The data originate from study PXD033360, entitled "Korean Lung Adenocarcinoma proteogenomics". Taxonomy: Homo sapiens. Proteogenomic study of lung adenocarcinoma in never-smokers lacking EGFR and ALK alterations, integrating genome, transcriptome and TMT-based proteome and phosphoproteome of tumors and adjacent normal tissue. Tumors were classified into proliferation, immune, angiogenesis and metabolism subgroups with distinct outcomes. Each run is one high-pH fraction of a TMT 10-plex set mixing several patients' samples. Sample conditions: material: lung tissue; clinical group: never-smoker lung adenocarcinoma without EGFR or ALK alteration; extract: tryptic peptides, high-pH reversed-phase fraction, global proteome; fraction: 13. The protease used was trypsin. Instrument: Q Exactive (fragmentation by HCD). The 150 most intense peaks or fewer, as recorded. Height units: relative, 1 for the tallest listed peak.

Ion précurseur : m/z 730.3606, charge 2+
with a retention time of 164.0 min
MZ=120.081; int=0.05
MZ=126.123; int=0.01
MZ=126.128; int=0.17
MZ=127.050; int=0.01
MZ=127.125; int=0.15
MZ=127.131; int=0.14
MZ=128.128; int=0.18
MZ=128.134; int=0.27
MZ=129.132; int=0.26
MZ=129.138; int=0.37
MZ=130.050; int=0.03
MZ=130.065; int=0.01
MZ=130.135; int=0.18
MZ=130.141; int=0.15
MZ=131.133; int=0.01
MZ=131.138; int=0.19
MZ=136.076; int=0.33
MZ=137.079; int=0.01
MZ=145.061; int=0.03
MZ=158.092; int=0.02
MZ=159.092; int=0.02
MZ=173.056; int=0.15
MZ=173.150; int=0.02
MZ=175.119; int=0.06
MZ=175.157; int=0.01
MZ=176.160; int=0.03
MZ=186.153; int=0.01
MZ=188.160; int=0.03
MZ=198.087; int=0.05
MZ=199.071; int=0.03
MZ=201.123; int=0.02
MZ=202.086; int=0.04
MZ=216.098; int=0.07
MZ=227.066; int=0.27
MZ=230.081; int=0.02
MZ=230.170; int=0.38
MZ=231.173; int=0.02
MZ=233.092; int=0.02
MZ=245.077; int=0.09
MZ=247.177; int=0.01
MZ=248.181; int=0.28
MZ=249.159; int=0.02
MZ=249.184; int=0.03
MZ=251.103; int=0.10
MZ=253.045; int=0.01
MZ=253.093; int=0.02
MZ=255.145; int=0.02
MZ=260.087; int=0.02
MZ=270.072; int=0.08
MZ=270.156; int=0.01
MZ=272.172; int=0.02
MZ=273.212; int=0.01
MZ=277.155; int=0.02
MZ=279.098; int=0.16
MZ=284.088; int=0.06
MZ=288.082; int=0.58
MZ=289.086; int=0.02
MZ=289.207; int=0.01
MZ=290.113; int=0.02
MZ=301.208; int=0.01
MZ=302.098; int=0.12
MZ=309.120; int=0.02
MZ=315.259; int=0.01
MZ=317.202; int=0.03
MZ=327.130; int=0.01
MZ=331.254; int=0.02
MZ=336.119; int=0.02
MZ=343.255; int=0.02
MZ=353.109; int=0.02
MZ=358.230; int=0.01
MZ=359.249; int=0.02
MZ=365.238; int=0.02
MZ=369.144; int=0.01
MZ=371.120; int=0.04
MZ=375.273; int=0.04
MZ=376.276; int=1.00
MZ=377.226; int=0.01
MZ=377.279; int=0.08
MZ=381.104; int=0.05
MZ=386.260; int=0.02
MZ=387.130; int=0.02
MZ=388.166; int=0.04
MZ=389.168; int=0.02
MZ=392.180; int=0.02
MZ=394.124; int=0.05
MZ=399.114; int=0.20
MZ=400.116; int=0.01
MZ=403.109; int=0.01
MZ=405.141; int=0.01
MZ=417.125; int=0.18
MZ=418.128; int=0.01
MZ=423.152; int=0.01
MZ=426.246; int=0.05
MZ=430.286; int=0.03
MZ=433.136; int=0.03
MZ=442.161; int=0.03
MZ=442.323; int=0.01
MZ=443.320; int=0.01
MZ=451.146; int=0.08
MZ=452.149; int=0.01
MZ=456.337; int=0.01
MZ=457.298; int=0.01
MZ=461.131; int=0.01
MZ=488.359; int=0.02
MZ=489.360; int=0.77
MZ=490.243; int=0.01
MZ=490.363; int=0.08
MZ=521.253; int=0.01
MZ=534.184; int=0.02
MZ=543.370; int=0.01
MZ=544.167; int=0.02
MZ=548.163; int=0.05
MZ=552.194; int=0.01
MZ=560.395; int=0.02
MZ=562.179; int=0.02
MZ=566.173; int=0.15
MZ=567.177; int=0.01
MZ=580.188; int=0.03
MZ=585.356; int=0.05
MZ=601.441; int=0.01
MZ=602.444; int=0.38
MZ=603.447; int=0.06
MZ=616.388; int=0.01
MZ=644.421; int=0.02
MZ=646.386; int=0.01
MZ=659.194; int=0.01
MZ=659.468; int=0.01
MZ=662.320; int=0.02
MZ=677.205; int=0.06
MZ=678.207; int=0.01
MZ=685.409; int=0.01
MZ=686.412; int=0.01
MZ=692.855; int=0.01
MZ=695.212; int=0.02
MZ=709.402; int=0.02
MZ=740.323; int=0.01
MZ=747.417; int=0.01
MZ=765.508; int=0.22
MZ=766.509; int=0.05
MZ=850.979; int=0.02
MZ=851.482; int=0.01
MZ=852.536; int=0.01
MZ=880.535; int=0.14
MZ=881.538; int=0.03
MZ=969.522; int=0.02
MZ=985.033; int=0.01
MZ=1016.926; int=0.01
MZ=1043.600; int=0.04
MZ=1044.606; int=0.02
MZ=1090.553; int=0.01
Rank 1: (ac)-SDGDYDYLIK(tmt)
Probability: 0.99
Could also be: -
Modifications: acetylation on the N-terminus and a TMT 6/10/11-plex tag on K10 | Precursor error: -1.0 ppm | Intensity explained: 78% | From protein: Ras-related protein Rab-27A (RAB27A, P51159) | Position in protein: 2-11 | Measured neutral mass: 1458.707 Da | Stretches of unproven order: S1-D2
Fragment ions: 126.123 = reporter | 126.128 = reporter | 127.125 = reporter | 127.131 = reporter | 128.128 = reporter | 128.134 = reporter | 129.132 = reporter | 129.138 = reporter | 130.135 = reporter | 130.141 = reporter | 131.133 = reporter | 131.138 = reporter | 136.076 = Imm-Y | 137.079 = Imm-Y isotope | 145.061 = internal DG-CO | 173.056 = internal DG | 227.066 = b2-H2O | 230.170 = whole tag | 231.173 = whole tag isotope | 245.077 = b2 | 249.159 = internal YL-CO | 251.103 = internal DY-CO | 277.155 = internal YL | 279.098 = internal DY | 284.088 = b3-H2O | 288.082 = internal DGD | 289.086 = internal DGD isotope | 302.098 = b3 | 336.119 = internal GDY | 359.249 = y1-NH3 | 376.276 = y1 | 377.279 = y1 isotope | 392.180 = internal DYL | 394.124 = internal DYD | 399.114 = b4-H2O | 400.116 = b4-H2O isotope | 417.125 = b4 | 418.128 = b4 isotope | 442.161 = internal YDY | 451.146 = internal DGDY | 452.149 = internal DGDY isotope | 489.360 = y2 | 490.363 = y2 isotope | 552.194 = a5 | 562.179 = b5-H2O | 580.188 = b5 | 602.444 = y3 | 603.447 = y3 isotope | 677.205 = b6-H2O | 678.207 = b6-H2O isotope | 695.212 = b6 | 765.508 = y4 | 766.509 = y4 isotope | 880.535 = y5 | 881.538 = y5 isotope | 1043.600 = y6 | 1044.606 = y6 isotope